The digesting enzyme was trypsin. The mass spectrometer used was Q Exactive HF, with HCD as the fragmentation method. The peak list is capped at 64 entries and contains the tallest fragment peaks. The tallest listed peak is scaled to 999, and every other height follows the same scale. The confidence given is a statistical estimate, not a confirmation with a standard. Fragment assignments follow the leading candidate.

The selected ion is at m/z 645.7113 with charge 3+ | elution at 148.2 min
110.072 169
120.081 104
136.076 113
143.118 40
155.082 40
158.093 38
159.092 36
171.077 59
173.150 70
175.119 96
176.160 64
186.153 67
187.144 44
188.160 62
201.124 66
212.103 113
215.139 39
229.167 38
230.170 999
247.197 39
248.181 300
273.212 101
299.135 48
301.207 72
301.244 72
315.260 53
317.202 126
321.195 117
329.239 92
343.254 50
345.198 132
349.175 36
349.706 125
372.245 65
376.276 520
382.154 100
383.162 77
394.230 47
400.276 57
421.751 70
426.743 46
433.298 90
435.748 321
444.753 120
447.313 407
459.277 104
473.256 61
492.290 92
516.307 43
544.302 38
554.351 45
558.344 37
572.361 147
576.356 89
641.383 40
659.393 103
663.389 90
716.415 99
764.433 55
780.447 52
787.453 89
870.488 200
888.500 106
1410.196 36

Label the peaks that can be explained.
mz,ion
376.276,y1 +K(tmt)
447.313,y2 +A
576.356,y3 +E
663.389,y4 +S
764.433,y5 +T
301.207,b1 +(tmt)-A
372.245,b2 +A
459.277,b3 +S
572.361,b4 +L
659.393,b5 +S
716.415,b6 +G
787.453,b7 +A
888.500,b8 +T
558.344,y3-18
554.351,b4-18
641.383,b5-18
870.488,b8-18
273.212,a1
230.170,whole tag

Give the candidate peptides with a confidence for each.
(tmt)-AASLSGATLAVTSEAK(tmt) (prob. 99%)

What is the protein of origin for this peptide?
Mitochondrial 2-oxoglutarate/malate carrier protein (EHUX00137_LOCUS48108, A0A7S3U2H1), residues 206 to 221; the same sequence is also encoded elsewhere (other genes: 1).

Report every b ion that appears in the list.
b1, b2, b3, b4, b5, b6, b7 and b8.